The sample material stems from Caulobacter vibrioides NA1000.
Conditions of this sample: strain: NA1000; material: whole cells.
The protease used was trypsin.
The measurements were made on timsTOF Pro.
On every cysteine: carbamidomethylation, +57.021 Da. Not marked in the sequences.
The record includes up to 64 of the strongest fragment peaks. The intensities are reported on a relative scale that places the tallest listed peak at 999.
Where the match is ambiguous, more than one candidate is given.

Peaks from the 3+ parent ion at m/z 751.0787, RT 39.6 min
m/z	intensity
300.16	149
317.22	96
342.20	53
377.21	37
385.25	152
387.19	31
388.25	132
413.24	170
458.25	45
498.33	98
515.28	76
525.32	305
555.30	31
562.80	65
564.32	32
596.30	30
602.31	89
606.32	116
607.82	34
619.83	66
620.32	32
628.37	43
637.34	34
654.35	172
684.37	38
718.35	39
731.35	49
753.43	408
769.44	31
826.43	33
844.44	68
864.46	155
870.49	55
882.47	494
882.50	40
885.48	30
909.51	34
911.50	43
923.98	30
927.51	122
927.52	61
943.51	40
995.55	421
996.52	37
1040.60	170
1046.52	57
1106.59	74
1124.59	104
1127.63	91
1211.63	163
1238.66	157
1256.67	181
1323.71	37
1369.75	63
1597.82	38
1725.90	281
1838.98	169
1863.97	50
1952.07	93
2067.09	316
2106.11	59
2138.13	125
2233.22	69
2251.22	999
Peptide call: LADILKDTGLSEIEVEHAGLK
Estimated confidence: uncertain
Close rivals: IADILKDTGLSEIEVEHAGLK (uncertain)
Mass alone cannot separate the I and L versions.
Marked peaks (first sequence): 317.22 = y3 | 388.25 = y4 | 525.32 = y5 | 654.35 = y6 | 753.43 = y7 | 377.21 = y7²⁺ | 882.47 = y8 | 995.55 = y9 | 1124.59 = y10 | 562.80 = y10²⁺ | 1211.63 = y11 | 606.32 = y11²⁺ | 1597.82 = y15 | 1725.90 = y16 | 1838.98 = y17 | 1952.07 = y18 | 2067.09 = y19 | 2138.13 = y20 | 300.16 = b3 | 413.24 = b4 | 769.44 = b7 | 870.49 = b8 | 927.52 = b9 | 1040.60 = b10 | 1127.63 = b11 | 564.32 = b11²⁺ | 1256.67 = b12 | 1369.75 = b13 | 1863.97 = b17 | 996.52 = b19²⁺ | 637.34 = y6-NH3 | 864.46 = y8-H2O | 1106.59 = y10-H2O | 909.51 = b9-H2O | 1238.66 = b12-H2O | 619.83 = b12-H2O²⁺ | 620.32 = b12-NH3²⁺ | 923.98 = b17-NH3²⁺ | 385.25 = a4 | 2251.22 = precursor | 387.19 = int DTGL